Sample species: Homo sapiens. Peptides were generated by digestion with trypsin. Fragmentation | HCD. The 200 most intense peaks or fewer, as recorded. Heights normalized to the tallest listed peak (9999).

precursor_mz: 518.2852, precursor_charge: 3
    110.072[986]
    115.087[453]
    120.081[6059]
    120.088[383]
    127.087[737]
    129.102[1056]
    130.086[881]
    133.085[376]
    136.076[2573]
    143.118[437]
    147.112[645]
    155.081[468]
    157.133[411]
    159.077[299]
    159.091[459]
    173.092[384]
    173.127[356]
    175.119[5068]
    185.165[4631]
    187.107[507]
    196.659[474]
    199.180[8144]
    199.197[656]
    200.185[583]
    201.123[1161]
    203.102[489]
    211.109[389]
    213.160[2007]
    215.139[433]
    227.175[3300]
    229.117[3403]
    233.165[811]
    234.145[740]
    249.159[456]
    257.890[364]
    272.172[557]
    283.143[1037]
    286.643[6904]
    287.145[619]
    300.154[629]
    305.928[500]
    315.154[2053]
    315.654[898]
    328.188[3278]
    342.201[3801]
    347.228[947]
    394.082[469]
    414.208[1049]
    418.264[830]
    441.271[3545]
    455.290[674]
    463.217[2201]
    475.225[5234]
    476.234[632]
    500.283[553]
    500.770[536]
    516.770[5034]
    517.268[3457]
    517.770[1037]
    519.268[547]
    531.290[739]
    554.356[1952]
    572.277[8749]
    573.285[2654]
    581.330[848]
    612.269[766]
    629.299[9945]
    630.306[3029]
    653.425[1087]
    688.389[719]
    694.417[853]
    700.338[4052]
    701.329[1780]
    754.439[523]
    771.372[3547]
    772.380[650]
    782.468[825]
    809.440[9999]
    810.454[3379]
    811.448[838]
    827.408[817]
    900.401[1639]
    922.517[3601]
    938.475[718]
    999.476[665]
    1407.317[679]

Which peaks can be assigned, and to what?
- y1 +R, 175.12
- y4 +GQD, 475.23
- y5 +P, 572.28
- y5^2+, 286.64
- y6 +G, 629.30
- y6^2+, 315.15
- y7 +A, 700.34
- y8 +A, 771.37
- y10 +VE, 999.48
- b2 +IV, 213.16
- b3 +D, 328.19
- b4 +L, 441.27
- b5 +L, 554.36
- b6 +V, 653.43
- b7 +E, 782.47
- y6-17, 612.27
- a2, 185.17
- int GP-28, 127.09
- int GP, 155.08
- int DL-28, 201.12
- int DL, 229.12
- int VEA, 300.15
- y5^2+ iso1, 287.15
- y6^2+ iso1, 315.65
- y5 iso1, 573.29
- y6 iso1, 630.31
- y8 iso1, 772.38

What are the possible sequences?
IVDLLVEAAGPGQDR, probability 99%
Looks chimeric with: ILDLYALSK, charge 2, m/z 518.31; its peaks: y1 147.11, b2 227.18, y2 234.15, b3 342.20, y3 347.23, y4 418.26, b4 455.29, y5 581.33, y6 694.42, y7 809.44